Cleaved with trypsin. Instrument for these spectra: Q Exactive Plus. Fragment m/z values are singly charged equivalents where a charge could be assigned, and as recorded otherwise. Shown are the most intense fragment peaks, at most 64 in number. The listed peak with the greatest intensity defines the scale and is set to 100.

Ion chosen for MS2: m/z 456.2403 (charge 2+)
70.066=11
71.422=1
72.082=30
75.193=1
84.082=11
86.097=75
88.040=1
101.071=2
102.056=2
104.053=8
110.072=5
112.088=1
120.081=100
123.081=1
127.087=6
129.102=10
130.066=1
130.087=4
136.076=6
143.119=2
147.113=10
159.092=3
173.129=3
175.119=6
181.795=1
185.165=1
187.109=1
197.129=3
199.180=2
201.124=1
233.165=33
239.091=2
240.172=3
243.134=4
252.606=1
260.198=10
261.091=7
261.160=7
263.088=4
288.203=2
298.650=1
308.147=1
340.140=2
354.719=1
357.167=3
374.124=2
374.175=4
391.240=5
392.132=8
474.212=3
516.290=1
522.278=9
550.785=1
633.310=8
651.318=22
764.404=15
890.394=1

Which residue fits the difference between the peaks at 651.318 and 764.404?
A difference of 113.086 is observed; it matches leucine or isoleucine (L/I), residue mass 113.084.

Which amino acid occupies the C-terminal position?
Lysine, symbol K.

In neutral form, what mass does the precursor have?
Using (m/z − 1.00728) × 2, the mass is 910.466 Da.

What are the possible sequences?
FLEMMLK (confidence 99%)

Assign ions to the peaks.
y1 147.11 | y2 260.20 | y3 391.24 | y4 522.28 | y5 651.32 | y6 764.40 | b2 261.16 | y1-H2O 129.10 | y1-NH3 130.09 | y5-H2O 633.31 | a2 233.17 | internal LE 243.13 | internal EM 261.09 | internal MM 263.09 | internal LEM 374.18 | internal EMM 392.13 | imm K-NH3 84.08 | imm L/I 86.10 | imm E 102.06 | imm M 104.05 | imm F 120.08